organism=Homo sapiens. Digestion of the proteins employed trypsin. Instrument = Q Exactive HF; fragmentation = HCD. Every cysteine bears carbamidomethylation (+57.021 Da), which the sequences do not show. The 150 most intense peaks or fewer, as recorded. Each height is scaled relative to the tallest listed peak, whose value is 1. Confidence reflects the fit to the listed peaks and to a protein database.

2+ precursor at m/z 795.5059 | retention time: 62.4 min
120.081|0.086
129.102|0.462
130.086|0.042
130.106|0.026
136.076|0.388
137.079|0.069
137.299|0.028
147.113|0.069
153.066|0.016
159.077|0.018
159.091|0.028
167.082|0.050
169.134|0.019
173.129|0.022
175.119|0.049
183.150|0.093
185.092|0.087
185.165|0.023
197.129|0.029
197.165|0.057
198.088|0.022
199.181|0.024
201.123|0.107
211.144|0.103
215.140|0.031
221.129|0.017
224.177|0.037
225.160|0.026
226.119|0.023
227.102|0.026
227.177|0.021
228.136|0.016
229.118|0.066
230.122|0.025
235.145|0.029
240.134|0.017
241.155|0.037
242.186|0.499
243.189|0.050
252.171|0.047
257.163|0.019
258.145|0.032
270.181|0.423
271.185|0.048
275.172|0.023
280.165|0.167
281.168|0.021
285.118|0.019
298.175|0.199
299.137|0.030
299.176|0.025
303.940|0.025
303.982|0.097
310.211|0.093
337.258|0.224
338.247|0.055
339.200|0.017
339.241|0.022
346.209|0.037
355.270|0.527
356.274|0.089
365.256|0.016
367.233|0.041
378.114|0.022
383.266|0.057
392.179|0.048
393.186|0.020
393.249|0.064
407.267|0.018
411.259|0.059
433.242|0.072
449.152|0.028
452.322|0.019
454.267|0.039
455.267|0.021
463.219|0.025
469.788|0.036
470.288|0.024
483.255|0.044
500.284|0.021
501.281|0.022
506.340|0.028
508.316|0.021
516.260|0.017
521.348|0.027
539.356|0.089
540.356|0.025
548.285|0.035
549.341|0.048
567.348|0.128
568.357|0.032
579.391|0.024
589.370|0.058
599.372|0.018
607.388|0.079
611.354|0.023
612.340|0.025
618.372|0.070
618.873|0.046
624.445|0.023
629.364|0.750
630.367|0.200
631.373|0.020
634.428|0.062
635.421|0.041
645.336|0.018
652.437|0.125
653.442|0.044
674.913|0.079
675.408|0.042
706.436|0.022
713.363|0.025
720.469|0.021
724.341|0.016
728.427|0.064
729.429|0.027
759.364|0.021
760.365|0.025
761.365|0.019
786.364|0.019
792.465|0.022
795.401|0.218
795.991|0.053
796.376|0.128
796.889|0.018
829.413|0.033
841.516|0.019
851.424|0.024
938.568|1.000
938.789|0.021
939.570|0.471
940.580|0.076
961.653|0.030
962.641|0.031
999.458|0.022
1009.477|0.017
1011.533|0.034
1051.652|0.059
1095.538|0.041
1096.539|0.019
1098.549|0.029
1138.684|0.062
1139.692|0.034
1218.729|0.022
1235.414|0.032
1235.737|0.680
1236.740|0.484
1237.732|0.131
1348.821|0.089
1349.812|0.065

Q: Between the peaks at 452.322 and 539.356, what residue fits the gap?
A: gap=87.034; residue=serine (S); residue mass=87.032

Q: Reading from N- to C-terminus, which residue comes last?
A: K (lysine).

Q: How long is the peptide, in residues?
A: Length: 15 residues.

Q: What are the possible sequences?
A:
1. LKLPSIPLVPVSAQK, probability 0.99

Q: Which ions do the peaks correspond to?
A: 129.102 = y1-H2O; 130.086 = y1-NH3; 130.106 = y1-H2O 13C; 147.113 = y1; 159.077 = int SA; 167.082 = int PS-H2O; 169.134 = int VP-CO; 173.129 = int SI-CO; 183.150 = int LP-CO; 185.092 = int PS; 197.129 = int VP; 201.123 = int SI; 211.144 = int LP; 224.177 = b2-H2O; 225.160 = b2-NH3; 242.186 = b2; 243.189 = b2 13C; 257.163 = y2-H2O; 258.145 = y2-NH3; 275.172 = y2; 280.165 = int LPS-H2O; 281.168 = int LPS-H2O 13C; 298.175 = int LPS; 299.176 = int LPS 13C; 310.211 = int PLV; 337.258 = b3-H2O; 338.247 = b3-NH3; 339.241 = int KLP; 346.209 = y3; 355.270 = b3; 356.274 = b3 13C; 407.267 = int PLVP; 411.259 = int LPSI; 433.242 = y4; 452.322 = b4; 469.788 = y9(2+); 470.288 = y9(2+) 13C; 483.255 = int PVSAQ; 508.316 = int PSIPL; 521.348 = b5-H2O; 539.356 = b5; 540.356 = b5 13C; 579.391 = b11(2+); 611.354 = y6-H2O; 612.340 = y6-NH3; 618.372 = y12(2+); 618.873 = y12(2+) 13C; 624.445 = a6; 629.364 = y6; 630.367 = y6 13C; 631.373 = y6 13C2; 634.428 = b6-H2O; 652.437 = b6; 653.442 = b6 13C; 674.913 = y13(2+); 728.427 = y7; 729.429 = y7 13C; 841.516 = y8; 938.568 = y9; 939.570 = y9 13C; 940.580 = y9 13C2; 961.653 = b9; 1051.652 = y10; 1138.684 = y11; 1139.692 = y11 13C; 1235.737 = y12; 1236.740 = y12 13C; 1348.821 = y13

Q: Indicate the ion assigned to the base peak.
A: The signal at m/z 938.568 corresponds to y9, namely the last 9 residues (PLVPVSAQK), charge 1+.

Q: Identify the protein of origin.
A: Mitochondrial import receptor subunit TOM34 (TOMM34, Q15785), residues 142 to 156.